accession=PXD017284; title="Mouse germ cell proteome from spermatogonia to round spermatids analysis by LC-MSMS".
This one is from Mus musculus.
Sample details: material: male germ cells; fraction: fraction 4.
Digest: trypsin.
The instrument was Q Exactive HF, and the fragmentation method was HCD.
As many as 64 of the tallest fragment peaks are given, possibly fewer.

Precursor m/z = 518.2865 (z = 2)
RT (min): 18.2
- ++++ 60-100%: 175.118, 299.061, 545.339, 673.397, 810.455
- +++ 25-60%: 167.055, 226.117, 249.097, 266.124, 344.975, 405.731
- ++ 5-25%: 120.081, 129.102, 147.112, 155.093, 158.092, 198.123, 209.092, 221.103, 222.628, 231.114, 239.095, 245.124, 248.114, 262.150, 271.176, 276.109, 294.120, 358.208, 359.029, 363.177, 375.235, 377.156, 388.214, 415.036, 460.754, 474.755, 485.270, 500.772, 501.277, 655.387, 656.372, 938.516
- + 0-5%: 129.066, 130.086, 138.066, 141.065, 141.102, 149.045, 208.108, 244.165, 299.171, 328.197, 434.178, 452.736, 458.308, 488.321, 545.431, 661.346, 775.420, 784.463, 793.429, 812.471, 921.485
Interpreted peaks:
y1-NH3: 158.09
y1: 175.12
a2: 198.12
b2-H2O: 208.11
b2-NH3: 209.09
b2: 226.12
y2-NH3: 245.12
y2: 262.15
internal QH: 266.12
internal QGI: 299.17
y6-H2O²⁺: 328.20
y3-NH3: 358.21
b3: 363.18
y3: 375.24
y7²⁺: 405.73
y8-H2O²⁺: 460.75
y4: 488.32
y5: 545.34
y6-H2O: 655.39
y6-NH3: 656.37
b6: 661.35
y6: 673.40
y7-NH3: 793.43
y7: 810.46
y8-NH3: 921.49
y8: 938.52
Peptide call: PQHQGILSR
P(correct): 99%
Molecular formula: C44H74N16O13
Calculated monoisotopic mass: 1034.5621 Da
Intensity explained: 57%
Cleavages seen: 8 of 8
Protein: Nuclear pore complex protein Nup153 (Nup153, E9Q3G8)
Position in protein: 35-43
Protein's organism: Mus musculus
Observed mass: 1034.558 Da
Residues the ladder does not order: none